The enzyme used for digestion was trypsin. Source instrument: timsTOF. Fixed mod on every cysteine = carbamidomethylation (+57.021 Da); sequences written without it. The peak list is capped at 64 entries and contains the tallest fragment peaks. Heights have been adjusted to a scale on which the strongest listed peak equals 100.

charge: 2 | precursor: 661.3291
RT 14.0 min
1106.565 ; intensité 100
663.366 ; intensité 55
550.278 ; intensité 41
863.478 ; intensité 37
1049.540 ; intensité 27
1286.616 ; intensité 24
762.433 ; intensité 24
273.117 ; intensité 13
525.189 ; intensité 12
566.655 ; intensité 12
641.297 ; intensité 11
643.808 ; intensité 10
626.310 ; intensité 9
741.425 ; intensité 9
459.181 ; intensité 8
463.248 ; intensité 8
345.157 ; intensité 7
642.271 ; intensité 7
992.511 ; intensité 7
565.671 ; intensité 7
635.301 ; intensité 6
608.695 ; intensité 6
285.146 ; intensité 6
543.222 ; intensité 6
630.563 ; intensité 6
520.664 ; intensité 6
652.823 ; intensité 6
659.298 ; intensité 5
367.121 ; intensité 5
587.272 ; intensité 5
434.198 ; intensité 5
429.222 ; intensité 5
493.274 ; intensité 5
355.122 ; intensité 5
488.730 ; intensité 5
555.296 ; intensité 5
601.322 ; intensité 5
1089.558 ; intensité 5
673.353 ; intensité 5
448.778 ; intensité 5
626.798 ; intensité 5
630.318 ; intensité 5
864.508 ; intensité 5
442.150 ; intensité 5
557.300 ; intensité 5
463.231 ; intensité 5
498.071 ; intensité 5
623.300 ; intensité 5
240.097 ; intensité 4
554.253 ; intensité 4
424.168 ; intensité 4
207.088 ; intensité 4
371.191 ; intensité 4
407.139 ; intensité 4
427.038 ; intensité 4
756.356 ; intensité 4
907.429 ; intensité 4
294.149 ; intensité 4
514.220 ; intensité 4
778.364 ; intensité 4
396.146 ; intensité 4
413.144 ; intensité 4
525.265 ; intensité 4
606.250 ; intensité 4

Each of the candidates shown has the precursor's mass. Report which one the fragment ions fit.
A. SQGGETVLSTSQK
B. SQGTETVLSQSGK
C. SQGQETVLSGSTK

A fits best. Matches (b and y ions) = 11 for A, 3 for B and 3 for C.

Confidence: 0.99
Labelled peaks: {"y4": 463.25, "y5": 550.28, "y6": 663.37, "y7": 762.43, "y8": 863.48, "y9": 992.51, "y10": 1049.54, "y10^2": 525.27, "y11": 1106.57, "b3": 273.12, "b5": 459.18, "b7": 659.30, "b5-NH3": 442.15, "b7-NH3": 642.27, "parent-NH3^2": 652.82}